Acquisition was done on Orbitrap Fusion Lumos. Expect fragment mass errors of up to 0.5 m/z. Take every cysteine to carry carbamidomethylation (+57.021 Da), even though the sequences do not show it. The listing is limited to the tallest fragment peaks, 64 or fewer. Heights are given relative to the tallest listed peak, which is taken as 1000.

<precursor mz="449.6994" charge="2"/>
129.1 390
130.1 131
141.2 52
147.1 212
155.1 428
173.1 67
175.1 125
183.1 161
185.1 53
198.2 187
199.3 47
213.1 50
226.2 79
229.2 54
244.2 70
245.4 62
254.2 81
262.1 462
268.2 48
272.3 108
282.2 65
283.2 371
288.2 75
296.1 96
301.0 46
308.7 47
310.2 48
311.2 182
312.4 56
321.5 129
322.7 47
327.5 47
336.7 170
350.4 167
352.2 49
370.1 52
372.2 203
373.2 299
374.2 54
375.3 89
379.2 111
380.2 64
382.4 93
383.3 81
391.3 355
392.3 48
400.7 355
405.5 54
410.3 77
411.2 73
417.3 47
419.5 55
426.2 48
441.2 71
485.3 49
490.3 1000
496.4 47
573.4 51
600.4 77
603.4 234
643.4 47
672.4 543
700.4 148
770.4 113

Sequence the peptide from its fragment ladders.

Neutral mass 897.384 Da (precursor m/z 449.6994, 2+).

Reading the y ions from the C-terminus, with water plus a proton (19.018) as the start:
y1 147.1: +128.1 = K/Q
y2 262.1: +115.0 = D
y3 391.3: +129.2 = E
y4 490.3: +99.0 = V
y5 603.4: +113.1 = L/I
y 770.4: +167.0 = a gap, not read here
Gap between the last y ion and the whole peptide (MH+): 128.0 = possibly K/Q, or A + G

Reading the b ions from the N-terminus, with a proton (1.007) as the start:
b 129.1: +128.1 = possibly K/Q, or A + G
b 296.1: +167.0 = a gap, not read here

Reading, N- to C-terminus: [gap 128.1][gap 167.0]LVED(K/Q) (unresolved stretches are given as masses). Mass does not tell L from I, so L stands for either.

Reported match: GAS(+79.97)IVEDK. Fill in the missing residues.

128.1 = GA (calculated 128.059)
167.0 = S(+79.97) (calculated 166.998)
The whole peptide comes to 897.384 Da, against 897.384 measured.

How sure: 99%
Annotation:
129.1,b2
147.1,y1
198.2,b3-H3PO4
244.2,y2-H2O
262.1,y2
296.1,b3
311.2,b4-H3PO4
336.7,y6-H3PO4++
373.2,y3-H2O
391.3,y3
392.3,y3 isotope
400.7,p-H3PO4++
410.3,b5-H3PO4
490.3,y4
603.4,y5
672.4,y6-H3PO4
770.4,y6